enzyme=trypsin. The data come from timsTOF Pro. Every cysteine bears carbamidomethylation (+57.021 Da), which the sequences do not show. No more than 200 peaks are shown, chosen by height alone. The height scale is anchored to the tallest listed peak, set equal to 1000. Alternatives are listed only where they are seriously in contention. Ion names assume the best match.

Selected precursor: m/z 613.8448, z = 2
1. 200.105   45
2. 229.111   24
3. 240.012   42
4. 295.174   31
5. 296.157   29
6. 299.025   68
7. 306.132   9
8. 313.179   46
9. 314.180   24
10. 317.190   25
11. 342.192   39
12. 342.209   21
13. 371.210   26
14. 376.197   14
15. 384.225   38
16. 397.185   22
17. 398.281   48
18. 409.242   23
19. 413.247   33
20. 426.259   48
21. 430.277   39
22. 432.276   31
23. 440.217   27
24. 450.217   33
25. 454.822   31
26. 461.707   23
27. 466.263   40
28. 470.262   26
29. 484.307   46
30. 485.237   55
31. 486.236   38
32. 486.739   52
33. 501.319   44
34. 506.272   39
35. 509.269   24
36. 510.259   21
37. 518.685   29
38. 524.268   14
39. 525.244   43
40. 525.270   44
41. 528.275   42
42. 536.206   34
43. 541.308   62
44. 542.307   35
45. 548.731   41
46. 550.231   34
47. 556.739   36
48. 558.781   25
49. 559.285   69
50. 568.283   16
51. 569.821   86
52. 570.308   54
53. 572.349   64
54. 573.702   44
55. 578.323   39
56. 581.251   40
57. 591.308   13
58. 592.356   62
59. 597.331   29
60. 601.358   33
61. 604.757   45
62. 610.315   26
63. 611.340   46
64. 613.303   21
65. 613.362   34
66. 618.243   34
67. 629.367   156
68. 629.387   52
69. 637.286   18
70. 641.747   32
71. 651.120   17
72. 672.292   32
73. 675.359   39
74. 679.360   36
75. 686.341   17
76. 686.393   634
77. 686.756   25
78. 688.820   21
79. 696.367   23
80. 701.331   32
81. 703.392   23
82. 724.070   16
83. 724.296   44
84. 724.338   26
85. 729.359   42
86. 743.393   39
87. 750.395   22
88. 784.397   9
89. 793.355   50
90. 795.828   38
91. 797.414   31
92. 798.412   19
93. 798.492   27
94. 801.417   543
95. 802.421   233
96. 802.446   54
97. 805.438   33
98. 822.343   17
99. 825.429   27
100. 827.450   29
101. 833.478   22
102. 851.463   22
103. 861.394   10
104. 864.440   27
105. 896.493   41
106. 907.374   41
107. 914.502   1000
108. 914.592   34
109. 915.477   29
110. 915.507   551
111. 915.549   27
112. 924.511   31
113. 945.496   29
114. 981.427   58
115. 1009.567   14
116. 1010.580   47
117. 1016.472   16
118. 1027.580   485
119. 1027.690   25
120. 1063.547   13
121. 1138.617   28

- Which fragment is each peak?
  317.190: y3+ +AAR
430.277: y4+ +I
501.319: y5+ +A
572.349: y6+ +A
629.367: y7+ +G
686.393: y8+ +G
801.417: y9+ +D
914.502: y10+ +L
1027.580: y11+ +I
578.323: y12++ +Q
200.105: b2+ +AQ
541.308: b5+ +ILD
797.414: b9+
413.247: y4-NH3+
784.397: y9-NH3+
896.493: y10-H2O+
1009.567: y11-H2O+
1010.580: y11-NH3+
1138.617: y12-NH3+
569.821: y12-NH3++
295.174: b3-H2O+
296.157: b3-NH3+
409.242: b4-NH3+
524.268: b5-NH3+
470.262: internal-QILD
542.307: b5+ isotope
798.412: b9+ isotope
802.421: y9+ isotope
915.507: y10+ isotope

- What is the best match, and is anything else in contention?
  - AQILDGGAAIAAR (confident, 99%)

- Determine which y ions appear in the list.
  y3, y4, y5, y6, y7, y8, y9, y10, y11 and y12.

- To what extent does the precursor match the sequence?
  The mass error is -2.3 ppm, as the calculated m/z is 613.8462.

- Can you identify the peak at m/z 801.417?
  Assignment for m/z 801.417: y9+, i.e. the last 9 residues (DGGAAIAAR), charge 1+.

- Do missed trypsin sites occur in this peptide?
  No.